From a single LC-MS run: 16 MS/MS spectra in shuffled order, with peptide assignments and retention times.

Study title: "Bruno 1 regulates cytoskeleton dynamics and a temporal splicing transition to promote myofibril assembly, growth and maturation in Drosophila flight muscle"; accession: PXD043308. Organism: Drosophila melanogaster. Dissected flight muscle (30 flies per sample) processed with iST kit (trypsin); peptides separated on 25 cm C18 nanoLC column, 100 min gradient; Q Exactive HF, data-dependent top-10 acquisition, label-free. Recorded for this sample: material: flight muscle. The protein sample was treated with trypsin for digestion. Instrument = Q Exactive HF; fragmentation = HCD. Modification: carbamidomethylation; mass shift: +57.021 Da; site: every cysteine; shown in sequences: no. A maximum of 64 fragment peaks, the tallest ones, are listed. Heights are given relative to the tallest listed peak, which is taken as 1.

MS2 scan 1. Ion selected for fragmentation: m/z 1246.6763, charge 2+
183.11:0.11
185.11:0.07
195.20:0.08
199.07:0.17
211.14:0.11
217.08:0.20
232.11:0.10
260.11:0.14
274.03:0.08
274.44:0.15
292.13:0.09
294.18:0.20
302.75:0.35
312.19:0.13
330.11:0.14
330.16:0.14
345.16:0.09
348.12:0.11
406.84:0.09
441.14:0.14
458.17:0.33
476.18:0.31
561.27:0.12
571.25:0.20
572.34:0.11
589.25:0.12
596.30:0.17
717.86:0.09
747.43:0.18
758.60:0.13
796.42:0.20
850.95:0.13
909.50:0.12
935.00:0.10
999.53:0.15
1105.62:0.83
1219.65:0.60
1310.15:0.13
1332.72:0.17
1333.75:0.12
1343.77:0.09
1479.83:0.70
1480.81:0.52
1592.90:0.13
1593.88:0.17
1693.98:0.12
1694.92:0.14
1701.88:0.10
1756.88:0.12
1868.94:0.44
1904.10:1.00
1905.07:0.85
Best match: QMSELPLTIFINPVLTVTNYAK
Assignment confidence: 99%
Fragment ions: 199.07 internal SE-18, 211.14 internal LP, 217.08 internal SE, 232.11 a2, 260.11 b2, 294.18 internal PLT-18, 312.19 internal PLT, 330.11 b3-17, 330.16 internal SEL, 348.12 internal MSE, 458.17 b4-18, 476.18 b4, 561.27 a5, 571.25 b5-18, 589.25 b5, 596.30 y5, 796.42 y7, 909.50 y8, 1105.62 y10, 1219.65 y11, 1479.83 y13, 1592.90 y14, 1693.98 y15, 1904.10 y17
RT: 90.6 min

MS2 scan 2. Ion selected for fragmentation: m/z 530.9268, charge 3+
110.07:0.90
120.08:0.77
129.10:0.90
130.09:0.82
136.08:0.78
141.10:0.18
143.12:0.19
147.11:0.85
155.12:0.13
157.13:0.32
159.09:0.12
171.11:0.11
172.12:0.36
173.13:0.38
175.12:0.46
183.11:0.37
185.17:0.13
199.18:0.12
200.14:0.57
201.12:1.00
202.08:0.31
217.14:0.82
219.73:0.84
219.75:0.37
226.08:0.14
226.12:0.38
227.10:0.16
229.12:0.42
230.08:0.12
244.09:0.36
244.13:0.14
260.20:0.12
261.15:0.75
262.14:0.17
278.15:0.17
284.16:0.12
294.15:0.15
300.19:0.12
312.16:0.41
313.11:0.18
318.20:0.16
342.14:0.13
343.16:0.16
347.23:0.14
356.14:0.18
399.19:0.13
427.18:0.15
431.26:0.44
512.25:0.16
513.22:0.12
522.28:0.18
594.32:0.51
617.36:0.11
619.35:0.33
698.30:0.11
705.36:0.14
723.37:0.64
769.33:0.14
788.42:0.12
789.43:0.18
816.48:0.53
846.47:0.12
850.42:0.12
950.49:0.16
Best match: IDNPEEAVEYGINK
Assignment confidence: 99%
Fragment ions: 129.10 y1-18, 130.09 y1-17, 136.08 Y immonium, 147.11 y1, 201.12 a2, 229.12 b2, 244.13 y2-17, 261.15 y2, 343.16 b3, 356.14 internal PEE, 427.18 internal PEEA, 431.26 y4, 594.32 y5, 698.30 b6, 705.36 y6-18, 723.37 y6, 769.33 b7
RT: 52.8 min

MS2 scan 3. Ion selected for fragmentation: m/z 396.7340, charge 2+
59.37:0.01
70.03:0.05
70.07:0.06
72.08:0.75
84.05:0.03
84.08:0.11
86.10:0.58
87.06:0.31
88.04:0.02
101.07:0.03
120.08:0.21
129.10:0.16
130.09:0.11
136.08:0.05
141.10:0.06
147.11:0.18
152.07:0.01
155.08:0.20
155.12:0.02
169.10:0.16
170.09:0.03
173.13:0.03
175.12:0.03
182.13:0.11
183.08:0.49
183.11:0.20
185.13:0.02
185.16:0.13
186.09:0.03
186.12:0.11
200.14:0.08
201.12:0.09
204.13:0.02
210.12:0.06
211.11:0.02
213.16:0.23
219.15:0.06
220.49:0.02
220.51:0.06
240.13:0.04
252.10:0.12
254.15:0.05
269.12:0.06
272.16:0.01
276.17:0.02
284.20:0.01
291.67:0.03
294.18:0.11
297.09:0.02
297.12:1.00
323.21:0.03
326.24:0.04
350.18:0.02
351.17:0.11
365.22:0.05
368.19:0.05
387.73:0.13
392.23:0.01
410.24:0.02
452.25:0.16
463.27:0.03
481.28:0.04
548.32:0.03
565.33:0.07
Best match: QVLSAFK
Assignment confidence: 99%
Fragment ions: 72.08 V immonium, 84.05 Q-17 immonium, 84.08 K-17 immonium, 86.10 L/I immonium, 101.07 a1, 120.08 F immonium, 129.10 y1-18, 130.09 y1-17, 147.11 y1, 200.14 a2, 210.12 b2-18, 211.11 b2-17, 254.15 internal LSA-18, 272.16 internal LSA, 276.17 y2-18, 294.18 y2, 323.21 b3-18, 365.22 y3, 387.73 precursor-18^2, 410.24 b4-18, 452.25 y4, 481.28 b5-18, 565.33 y5
RT: 40.0 min

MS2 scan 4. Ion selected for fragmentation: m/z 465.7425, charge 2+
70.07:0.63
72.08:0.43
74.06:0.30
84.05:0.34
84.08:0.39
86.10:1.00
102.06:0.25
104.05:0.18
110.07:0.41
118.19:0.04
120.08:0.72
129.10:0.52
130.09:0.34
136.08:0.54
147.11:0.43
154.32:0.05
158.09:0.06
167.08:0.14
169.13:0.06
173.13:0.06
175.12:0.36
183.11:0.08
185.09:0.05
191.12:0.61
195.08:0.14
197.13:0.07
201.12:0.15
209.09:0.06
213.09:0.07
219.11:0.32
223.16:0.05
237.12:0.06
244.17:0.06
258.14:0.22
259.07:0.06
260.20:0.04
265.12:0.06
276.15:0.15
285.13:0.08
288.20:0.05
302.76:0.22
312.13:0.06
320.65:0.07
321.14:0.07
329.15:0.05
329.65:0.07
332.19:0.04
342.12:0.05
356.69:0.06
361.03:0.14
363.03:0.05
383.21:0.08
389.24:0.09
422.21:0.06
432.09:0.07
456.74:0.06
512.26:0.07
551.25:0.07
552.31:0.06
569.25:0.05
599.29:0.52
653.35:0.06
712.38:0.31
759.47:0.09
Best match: AFISEAHR
Assignment confidence: 99%
Fragment ions: 84.05 E-18 immonium, 86.10 L/I immonium, 102.06 E immonium, 110.07 H immonium, 120.08 F immonium, 158.09 y1-17, 175.12 y1, 191.12 a2, 219.11 b2, 332.19 b3, 356.69 y6^2, 383.21 y3, 456.74 precursor-18^2, 512.26 y4, 599.29 y5, 712.38 y6
RT: 28.4 min

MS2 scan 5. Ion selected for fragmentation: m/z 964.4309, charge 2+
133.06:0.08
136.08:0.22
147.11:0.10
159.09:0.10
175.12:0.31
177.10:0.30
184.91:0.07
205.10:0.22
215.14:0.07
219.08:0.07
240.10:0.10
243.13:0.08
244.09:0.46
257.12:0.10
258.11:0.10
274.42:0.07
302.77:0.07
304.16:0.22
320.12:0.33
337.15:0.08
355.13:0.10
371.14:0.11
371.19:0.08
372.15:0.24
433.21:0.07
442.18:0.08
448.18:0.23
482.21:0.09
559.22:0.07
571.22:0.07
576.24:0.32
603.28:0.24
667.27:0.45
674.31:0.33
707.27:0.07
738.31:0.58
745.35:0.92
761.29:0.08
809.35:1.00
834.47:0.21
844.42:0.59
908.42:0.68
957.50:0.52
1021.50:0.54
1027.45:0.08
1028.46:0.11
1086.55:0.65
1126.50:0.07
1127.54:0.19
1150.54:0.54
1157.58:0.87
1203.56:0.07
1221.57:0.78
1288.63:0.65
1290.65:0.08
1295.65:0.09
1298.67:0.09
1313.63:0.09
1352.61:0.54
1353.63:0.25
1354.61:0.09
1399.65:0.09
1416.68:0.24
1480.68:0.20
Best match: GFDQQMAELVAASM(+15.99)EER
Assignment confidence: 99%
Fragment ions: 175.12 y1, 177.10 a2, 205.10 b2, 215.14 internal EL-28, 243.13 internal EL, 244.09 internal DQ, 257.12 internal QQ, 304.16 y2, 320.12 b3, 372.15 internal DQQ, 433.21 y3, 448.18 b4, 559.22 b5-17, 576.24 b5, 603.28 y5-64, 667.27 y5, 674.31 y6-64, 738.31 y6, 745.35 y7-64, 761.29 b7-17, 809.35 y7, 844.42 y8-64, 908.42 y8, 957.50 y9-64, 1021.50 y9, 1150.54 y10, 1157.58 y11-64, 1203.56 y11-18, 1221.57 y11, 1288.63 y12-64, 1352.61 y12, 1416.68 y13-64, 1480.68 y13
RT: 66.7 min

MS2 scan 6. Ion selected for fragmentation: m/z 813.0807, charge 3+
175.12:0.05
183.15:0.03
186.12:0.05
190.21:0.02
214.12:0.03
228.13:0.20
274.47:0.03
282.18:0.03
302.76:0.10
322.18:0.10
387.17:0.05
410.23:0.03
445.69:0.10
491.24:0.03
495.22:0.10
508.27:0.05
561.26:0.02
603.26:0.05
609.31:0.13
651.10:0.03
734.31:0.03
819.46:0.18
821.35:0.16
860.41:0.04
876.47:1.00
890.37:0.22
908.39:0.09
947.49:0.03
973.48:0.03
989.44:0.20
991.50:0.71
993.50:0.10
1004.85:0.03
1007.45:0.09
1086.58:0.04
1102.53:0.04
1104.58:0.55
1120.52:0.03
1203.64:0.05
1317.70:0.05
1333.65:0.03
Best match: SPMASFAESVLNVIDGPITWFR
Assignment confidence: 99%
Fragment ions: 175.12 y1, 186.12 internal NV-28, 214.12 internal NV, 228.13 internal LN, 322.18 y2, 387.17 b4, 410.23 y6^2, 491.24 y3-17, 508.27 y3, 603.26 b6-18, 609.31 y4, 819.46 y6, 821.35 b8, 876.47 y7, 890.37 b9-18, 908.39 b9, 973.48 y8-18, 989.44 b10-18, 991.50 y8, 1007.45 b10, 1086.58 y9-18, 1102.53 b11-18, 1104.58 y9, 1120.52 b11, 1203.64 y10, 1317.70 y11, 1333.65 b13
RT: 101.8 min

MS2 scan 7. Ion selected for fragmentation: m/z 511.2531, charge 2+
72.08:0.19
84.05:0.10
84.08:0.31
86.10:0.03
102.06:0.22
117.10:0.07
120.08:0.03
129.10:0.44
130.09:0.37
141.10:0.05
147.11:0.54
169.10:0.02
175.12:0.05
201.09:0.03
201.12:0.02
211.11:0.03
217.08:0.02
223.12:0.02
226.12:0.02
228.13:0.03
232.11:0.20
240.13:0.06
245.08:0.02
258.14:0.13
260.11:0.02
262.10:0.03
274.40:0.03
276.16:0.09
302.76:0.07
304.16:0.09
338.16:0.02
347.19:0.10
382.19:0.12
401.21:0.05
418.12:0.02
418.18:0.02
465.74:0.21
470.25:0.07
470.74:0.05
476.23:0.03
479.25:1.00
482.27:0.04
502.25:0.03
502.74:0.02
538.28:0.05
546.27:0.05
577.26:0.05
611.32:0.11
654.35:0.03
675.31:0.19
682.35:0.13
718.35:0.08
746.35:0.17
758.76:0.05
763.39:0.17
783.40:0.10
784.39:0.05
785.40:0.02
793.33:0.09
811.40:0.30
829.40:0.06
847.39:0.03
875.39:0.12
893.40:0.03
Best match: M(+15.99)RLEEAEK
Assignment confidence: 99%
Fragment ions: 84.05 E-18 immonium, 84.08 K-17 immonium, 86.10 L/I immonium, 102.06 E immonium, 129.10 y1-18, 130.09 y1-17, 147.11 y1, 258.14 y2-18, 276.16 y2, 338.16 b5^2, 347.19 y3, 476.23 y4, 479.25 precursor-64^2, 502.25 precursor-18^2, 502.74 precursor-17^2, 546.27 b4, 611.32 b5-64, 675.31 b5, 682.35 b6-64, 718.35 y6, 746.35 b6, 811.40 b7-64, 875.39 b7
RT: 17.4 min

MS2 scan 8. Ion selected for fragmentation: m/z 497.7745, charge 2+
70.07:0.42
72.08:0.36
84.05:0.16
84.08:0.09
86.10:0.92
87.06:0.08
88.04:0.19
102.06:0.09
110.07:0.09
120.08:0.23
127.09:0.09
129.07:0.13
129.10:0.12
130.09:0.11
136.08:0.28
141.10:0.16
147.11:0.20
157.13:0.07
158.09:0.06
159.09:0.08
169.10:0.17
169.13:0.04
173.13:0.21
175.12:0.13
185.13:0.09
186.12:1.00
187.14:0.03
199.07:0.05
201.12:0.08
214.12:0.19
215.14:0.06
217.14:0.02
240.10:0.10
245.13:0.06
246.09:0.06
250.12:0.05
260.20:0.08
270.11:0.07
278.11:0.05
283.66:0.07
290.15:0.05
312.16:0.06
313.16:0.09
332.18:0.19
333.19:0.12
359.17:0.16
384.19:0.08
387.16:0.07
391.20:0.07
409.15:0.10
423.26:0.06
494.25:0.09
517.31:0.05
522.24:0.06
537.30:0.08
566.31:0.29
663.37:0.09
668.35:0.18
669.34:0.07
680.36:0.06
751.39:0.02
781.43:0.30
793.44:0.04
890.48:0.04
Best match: NVLMNYLK
Assignment confidence: 99%
Fragment ions: 72.08 V immonium, 84.08 K-17 immonium, 86.10 L/I immonium, 87.06 a1, 129.10 y1-18, 130.09 y1-17, 136.08 Y immonium, 147.11 y1, 186.12 a2, 214.12 b2, 217.14 internal LM-28, 245.13 internal LM, 246.09 internal MN, 250.12 internal NY-28, 260.20 y2, 278.11 internal NY, 359.17 internal LMN, 391.20 internal NYL, 409.15 internal MNY, 423.26 y3, 522.24 internal LMNY, 537.30 y4, 668.35 y5, 781.43 y6
RT: 54.4 min

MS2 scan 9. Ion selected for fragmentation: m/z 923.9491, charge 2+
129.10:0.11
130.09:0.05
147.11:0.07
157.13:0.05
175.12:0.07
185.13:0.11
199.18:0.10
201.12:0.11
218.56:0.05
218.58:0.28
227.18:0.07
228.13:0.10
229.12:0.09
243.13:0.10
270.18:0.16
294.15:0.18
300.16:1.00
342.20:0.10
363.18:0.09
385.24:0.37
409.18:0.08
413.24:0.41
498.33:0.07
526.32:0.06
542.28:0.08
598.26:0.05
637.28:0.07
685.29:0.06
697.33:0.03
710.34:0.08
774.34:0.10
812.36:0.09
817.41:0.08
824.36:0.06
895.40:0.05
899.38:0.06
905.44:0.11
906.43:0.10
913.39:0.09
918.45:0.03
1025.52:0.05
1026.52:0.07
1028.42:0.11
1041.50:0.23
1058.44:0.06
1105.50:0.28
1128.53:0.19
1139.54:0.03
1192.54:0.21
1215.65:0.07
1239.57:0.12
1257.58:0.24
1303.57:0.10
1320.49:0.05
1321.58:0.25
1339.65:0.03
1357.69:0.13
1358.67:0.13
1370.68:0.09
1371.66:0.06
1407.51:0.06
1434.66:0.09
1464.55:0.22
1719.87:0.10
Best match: LADLIESPSFHEVDM(+15.99)K
Assignment confidence: 99%
Fragment ions: 129.10 y1-18, 130.09 y1-17, 147.11 y1, 157.13 a2, 185.13 b2, 294.15 y2, 300.16 b3, 342.20 internal DLI, 385.24 a4, 409.18 y3, 413.24 b4, 498.33 a5, 526.32 b5, 637.28 y5, 697.33 internal PSFHEV, 710.34 y6-64, 1041.50 y9-64, 1105.50 y9, 1128.53 y10-64, 1192.54 y10, 1257.58 y11-64, 1303.57 y11-18, 1321.58 y11, 1339.65 b12, 1434.66 y12
RT: 53.3 min

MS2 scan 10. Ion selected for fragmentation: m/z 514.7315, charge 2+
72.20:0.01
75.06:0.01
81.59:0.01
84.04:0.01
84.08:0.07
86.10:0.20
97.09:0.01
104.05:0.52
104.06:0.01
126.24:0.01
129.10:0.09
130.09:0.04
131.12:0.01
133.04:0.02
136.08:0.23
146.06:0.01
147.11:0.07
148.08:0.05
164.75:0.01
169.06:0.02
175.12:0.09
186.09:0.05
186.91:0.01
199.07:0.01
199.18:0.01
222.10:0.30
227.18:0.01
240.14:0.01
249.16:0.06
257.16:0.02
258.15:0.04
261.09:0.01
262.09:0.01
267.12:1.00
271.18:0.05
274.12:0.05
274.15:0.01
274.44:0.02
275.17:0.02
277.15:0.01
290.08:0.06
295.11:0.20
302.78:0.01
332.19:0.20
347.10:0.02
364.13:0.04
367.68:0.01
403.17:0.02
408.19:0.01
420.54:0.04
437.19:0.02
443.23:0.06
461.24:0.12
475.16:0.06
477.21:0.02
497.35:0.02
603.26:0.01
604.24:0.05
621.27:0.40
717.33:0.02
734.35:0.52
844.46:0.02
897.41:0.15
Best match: MYICEGQK
Assignment confidence: 99%
Fragment ions: 84.04 E-18 immonium, 84.08 K-17 immonium, 86.10 L/I immonium, 104.05 M immonium, 129.10 y1-18, 130.09 y1-17, 133.04 C(cam) immonium, 136.08 Y immonium, 147.11 y1, 186.09 internal GQ, 249.16 internal YI-28, 257.16 y2-18, 258.15 y2-17, 262.09 internal CE-28, 267.12 a2, 274.12 internal IC, 275.17 y2, 277.15 internal YI, 290.08 internal CE, 295.11 b2, 332.19 y3, 347.10 internal CEG, 367.68 y6^2, 403.17 internal ICE, 408.19 b3, 437.19 internal YIC, 443.23 y4-18, 461.24 y4, 475.16 internal CEGQ, 603.26 y5-18, 604.24 y5-17, 621.27 y5, 717.33 y6-17, 734.35 y6, 897.41 y7
RT: 32.8 min

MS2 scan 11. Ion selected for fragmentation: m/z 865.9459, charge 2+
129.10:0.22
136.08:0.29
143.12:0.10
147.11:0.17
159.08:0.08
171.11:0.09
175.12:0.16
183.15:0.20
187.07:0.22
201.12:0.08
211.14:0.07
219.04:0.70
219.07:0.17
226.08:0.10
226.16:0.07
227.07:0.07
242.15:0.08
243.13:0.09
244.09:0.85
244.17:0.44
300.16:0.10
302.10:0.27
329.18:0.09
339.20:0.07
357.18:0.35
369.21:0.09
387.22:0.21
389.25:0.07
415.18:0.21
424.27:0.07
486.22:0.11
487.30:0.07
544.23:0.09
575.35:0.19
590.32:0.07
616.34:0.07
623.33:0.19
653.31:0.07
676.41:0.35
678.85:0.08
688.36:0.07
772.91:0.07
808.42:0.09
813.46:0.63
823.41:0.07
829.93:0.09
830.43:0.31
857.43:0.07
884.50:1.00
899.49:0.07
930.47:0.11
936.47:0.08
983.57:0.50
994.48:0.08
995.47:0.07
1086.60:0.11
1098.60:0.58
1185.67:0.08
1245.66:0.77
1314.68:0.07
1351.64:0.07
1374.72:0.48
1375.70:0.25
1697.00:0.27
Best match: DAGLEFDVAHTSVLTR
Assignment confidence: 90%
Fragment ions: 143.12 internal GL-28, 159.08 a2, 171.11 internal GL, 175.12 y1, 187.07 b2, 226.08 b3-18, 242.15 internal AGL, 243.13 internal LE, 244.09 b3, 300.16 internal GLE, 329.18 a4, 357.18 b4, 389.25 y3, 486.22 b5, 575.35 y5, 623.33 y11^2, 676.41 y6, 678.85 y12-18^2, 772.91 y14^2, 808.42 y15^2, 813.46 y7, 857.43 precursor-17^2, 884.50 y8, 983.57 y9, 1098.60 y10, 1245.66 y11, 1374.72 y12
RT: 58.0 min

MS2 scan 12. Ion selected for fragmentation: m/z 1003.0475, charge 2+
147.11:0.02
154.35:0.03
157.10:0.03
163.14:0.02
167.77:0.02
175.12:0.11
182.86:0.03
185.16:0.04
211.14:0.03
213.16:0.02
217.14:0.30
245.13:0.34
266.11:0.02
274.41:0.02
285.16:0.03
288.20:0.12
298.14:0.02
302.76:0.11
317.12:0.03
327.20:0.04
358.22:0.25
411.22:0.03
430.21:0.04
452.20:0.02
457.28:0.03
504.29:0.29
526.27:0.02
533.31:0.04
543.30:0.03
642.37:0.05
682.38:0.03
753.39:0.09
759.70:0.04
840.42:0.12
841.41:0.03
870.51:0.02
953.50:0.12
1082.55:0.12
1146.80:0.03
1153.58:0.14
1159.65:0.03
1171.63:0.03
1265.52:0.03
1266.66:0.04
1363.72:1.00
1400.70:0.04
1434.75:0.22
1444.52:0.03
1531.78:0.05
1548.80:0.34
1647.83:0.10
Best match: MILVNAPLAELSGYSSALR
Assignment confidence: 99%
Fragment ions: 175.12 y1, 185.16 internal LV-28, 211.14 internal PL, 213.16 internal LV, 217.14 a2, 245.13 b2, 285.16 internal VNA, 288.20 y2, 327.20 internal LVN, 358.22 b3, 411.22 internal PLAE, 457.28 b4, 533.31 y5, 642.37 b6, 753.39 y7, 840.42 y8, 953.50 y9, 1082.55 y10, 1153.58 y11, 1266.66 y12, 1363.72 y13, 1434.75 y14, 1531.78 y15-17, 1548.80 y15
RT: 75.3 min

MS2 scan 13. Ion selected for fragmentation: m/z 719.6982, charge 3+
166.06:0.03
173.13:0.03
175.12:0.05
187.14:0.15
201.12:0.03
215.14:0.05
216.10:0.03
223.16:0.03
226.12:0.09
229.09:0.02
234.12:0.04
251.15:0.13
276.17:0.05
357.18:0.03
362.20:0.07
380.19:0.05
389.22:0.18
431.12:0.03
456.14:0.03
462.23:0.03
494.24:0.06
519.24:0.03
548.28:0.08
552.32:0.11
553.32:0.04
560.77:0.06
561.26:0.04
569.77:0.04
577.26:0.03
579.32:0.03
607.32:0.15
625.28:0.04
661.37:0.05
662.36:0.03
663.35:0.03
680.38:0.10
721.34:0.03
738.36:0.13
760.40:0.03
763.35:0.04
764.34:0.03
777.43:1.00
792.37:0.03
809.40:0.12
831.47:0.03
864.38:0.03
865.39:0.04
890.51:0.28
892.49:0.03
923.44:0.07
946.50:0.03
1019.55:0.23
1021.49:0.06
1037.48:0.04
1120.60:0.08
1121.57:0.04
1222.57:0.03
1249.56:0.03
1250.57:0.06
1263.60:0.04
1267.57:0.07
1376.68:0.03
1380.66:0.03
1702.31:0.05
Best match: LHENLMANNTELPQYLTR
Assignment confidence: 99%
Fragment ions: 175.12 y1, 187.14 internal LT-28, 215.14 internal LT, 216.10 internal NT, 223.16 a2, 226.12 internal PQ, 229.09 internal NN, 251.15 b2, 276.17 y2, 357.18 internal ENL, 380.19 b3, 389.22 y6^2, 462.23 b8^2, 494.24 b4, 519.24 b9^2, 552.32 y4, 560.77 b10-18^2, 561.26 b10-17^2, 569.77 b10^2, 579.32 a5, 607.32 b5, 625.28 b11-18^2, 662.36 y5-18, 663.35 y5-17, 680.38 y5, 721.34 b6-17, 738.36 b6, 760.40 y6-17, 777.43 y6, 792.37 b7-17, 809.40 b7, 890.51 y7, 923.44 b8, 1019.55 y8, 1037.48 b9, 1120.60 y9, 1249.56 b11-18, 1267.57 b11, 1380.66 b12
RT: 56.2 min

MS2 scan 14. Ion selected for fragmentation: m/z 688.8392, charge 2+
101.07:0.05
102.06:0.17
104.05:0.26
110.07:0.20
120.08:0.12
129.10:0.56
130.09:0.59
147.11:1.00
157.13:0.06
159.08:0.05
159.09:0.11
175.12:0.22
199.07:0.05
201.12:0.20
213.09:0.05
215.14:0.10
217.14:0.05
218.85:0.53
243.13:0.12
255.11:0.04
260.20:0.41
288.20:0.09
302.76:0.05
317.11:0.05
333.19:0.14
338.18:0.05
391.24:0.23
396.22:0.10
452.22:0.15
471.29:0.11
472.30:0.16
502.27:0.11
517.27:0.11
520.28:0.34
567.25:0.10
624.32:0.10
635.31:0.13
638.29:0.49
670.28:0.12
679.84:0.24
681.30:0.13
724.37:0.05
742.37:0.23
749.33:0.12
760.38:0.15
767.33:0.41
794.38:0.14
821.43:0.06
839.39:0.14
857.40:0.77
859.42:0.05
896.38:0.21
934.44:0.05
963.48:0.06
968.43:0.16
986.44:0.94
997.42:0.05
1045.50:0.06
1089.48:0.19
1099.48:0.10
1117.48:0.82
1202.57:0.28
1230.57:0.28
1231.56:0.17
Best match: EVDRLEDEMIK
Assignment confidence: 99%
Fragment ions: 102.06 a1, 104.05 M immonium, 129.10 y1-18, 130.09 y1-17, 147.11 y1, 201.12 a2, 215.14 internal LE-28, 243.13 internal LE, 260.20 y2, 391.24 y3, 502.27 y4-18, 517.27 y8^2, 520.28 y4, 624.32 y10^2, 635.31 y5, 679.84 precursor-18^2, 724.37 b6-18, 742.37 b6, 839.39 b7-18, 857.40 b7, 859.42 y7-18, 968.43 b8-18, 986.44 b8, 1099.48 b9-18, 1117.48 b9, 1202.57 a10, 1230.57 b10
RT: 40.9 min

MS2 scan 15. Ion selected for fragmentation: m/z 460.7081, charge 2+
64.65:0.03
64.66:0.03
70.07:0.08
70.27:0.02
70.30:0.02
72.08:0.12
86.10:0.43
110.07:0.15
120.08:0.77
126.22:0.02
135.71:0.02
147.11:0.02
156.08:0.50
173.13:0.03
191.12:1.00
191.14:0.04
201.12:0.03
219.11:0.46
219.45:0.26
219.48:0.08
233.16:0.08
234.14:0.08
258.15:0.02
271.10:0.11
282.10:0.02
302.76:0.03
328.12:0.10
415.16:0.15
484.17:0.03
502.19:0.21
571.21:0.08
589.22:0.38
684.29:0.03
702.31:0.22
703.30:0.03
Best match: AFLSSSGDH
Assignment confidence: 99%
Fragment ions: 86.10 L/I immonium, 110.07 H immonium, 120.08 F immonium, 156.08 y1, 173.13 internal LS-28, 191.12 a2, 201.12 internal LS, 219.11 b2, 271.10 y2, 328.12 y3, 415.16 y4, 484.17 y5-18, 502.19 y5, 571.21 y6-18, 589.22 y6, 684.29 y7-18, 702.31 y7
RT: 32.7 min

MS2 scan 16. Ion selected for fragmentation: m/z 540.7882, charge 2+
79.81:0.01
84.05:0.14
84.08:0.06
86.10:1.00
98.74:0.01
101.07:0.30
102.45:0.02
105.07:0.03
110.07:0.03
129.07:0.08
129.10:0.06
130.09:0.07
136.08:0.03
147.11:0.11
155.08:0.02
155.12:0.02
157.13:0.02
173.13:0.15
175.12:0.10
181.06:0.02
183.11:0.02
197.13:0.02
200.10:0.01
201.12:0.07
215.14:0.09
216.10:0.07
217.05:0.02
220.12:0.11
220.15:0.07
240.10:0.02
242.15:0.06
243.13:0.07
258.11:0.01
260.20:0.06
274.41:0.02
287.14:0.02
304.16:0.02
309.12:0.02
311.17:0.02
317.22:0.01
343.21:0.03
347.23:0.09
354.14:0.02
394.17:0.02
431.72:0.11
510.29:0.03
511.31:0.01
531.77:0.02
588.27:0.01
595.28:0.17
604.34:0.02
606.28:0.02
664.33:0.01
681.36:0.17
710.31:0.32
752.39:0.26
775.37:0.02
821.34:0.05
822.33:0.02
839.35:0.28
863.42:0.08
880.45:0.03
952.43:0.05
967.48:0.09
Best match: LSQAGNYSIK
Assignment confidence: 99%
Fragment ions: 84.05 Q-17 immonium, 84.08 K-17 immonium, 86.10 L/I immonium, 101.07 Q immonium, 129.07 internal AG, 129.10 y1-18, 130.09 y1-17, 136.08 Y immonium, 147.11 y1, 173.13 a2, 183.11 b2-18, 200.10 internal QA, 201.12 b2, 216.10 internal SQ, 260.20 y2, 287.14 internal SQA, 311.17 b3-18, 347.23 y3, 431.72 y8-18^2, 510.29 y4, 664.33 y6-17, 681.36 y6, 752.39 y7, 863.42 y8-17, 880.45 y8, 967.48 y9
RT: 35.9 min